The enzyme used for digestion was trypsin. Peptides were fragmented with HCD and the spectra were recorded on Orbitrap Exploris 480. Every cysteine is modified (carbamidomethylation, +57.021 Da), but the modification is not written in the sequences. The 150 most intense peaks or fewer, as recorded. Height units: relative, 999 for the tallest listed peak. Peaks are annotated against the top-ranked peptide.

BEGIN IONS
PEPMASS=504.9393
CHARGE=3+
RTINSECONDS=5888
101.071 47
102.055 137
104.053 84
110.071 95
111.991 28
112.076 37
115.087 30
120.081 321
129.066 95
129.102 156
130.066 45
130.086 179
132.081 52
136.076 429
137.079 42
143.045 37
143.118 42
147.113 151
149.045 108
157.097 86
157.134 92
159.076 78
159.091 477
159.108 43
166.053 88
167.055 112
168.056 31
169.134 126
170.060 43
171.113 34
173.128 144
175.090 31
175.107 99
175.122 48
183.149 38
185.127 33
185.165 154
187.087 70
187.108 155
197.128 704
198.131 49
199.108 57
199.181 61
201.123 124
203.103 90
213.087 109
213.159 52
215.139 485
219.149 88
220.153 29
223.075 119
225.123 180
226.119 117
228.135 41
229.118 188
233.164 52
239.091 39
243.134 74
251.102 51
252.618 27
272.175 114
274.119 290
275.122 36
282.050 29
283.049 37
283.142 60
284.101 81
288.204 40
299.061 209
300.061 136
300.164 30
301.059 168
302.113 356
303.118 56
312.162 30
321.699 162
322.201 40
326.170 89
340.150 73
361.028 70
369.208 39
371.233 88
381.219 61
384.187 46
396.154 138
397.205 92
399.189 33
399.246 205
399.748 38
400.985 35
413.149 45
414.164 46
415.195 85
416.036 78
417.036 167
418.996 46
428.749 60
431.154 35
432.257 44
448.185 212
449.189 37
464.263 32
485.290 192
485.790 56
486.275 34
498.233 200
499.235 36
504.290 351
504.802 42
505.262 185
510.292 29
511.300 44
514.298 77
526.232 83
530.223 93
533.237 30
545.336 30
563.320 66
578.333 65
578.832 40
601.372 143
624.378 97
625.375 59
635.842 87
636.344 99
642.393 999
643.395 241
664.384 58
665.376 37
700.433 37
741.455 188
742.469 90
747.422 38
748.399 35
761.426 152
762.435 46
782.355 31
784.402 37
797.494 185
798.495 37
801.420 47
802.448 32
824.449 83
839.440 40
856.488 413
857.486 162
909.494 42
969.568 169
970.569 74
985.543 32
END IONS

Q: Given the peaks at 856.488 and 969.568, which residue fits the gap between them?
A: The two peaks differ by 113.080; this matches leucine or isoleucine (L/I), residue mass 113.084.

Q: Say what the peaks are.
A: 102.06 -> a1; 129.10 -> y1-H2O; 130.07 -> y2-NH3^2; 130.09 -> y1-NH3; 147.11 -> y1; 159.09 -> imm(W); 215.14 -> a2; 225.12 -> b2-H2O; 243.13 -> b2; 321.70 -> y5^2; 322.20 -> y5^2 isotope; 340.15 -> b3-H2O; 371.23 -> y6^2; 415.20 -> int IDW; 428.75 -> y7^2; 432.26 -> y3; 485.29 -> y8^2; 485.79 -> y8^2 isotope; 526.23 -> b4-H2O; 530.22 -> int DWID; 545.34 -> y4; 578.33 -> y9^2; 578.83 -> y9^2 isotope; 624.38 -> y5-H2O; 635.84 -> y10^2; 636.34 -> y10^2 isotope; 642.39 -> y5; 643.40 -> y5 isotope; 741.46 -> y6; 856.49 -> y7; 857.49 -> y7 isotope; 969.57 -> y8; 970.57 -> y8 isotope

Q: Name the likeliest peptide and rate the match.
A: EIDWIDVPLREK, almost certain

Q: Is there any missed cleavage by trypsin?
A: Yes; the enzyme missed 1, after R10.

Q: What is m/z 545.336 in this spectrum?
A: m/z 545.336 is due to y4, that is, the last 4 residues (LREK), charge 1+.